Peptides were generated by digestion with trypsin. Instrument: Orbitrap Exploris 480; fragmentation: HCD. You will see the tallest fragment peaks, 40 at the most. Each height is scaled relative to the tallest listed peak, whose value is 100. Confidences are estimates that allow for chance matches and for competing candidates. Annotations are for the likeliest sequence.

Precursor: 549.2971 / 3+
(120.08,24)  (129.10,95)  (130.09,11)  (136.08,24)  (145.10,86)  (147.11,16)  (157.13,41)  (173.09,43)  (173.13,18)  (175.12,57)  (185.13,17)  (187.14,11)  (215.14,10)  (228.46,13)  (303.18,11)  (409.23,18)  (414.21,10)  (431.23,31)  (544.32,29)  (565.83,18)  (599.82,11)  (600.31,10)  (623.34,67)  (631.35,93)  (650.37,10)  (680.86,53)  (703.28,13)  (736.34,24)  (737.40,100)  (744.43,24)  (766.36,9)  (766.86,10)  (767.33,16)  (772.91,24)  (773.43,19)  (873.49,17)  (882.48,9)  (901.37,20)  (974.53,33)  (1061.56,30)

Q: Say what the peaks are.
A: 175.12 y1 +R; 409.23 y3 +PH; 650.37 y5 +LQ; 565.83 y9++; 623.34 y10++ +D; 680.86 y11++ +D; 737.40 y12++ +L; 772.91 y13++ +A; 173.09 b2 +TA; 145.10 a2

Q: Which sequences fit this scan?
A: TALDDRPQVLQPHR
Certainty: secure
Apparently also in the isolation window: LADM(ox)HSTEISLQQR, 3+, precursor 548.94. Ions: 185.13 b2; 303.18 y2; 431.23 y3; 544.32 y4; 631.35 y5; 744.43 y6; 901.37 b8; 1061.56 y9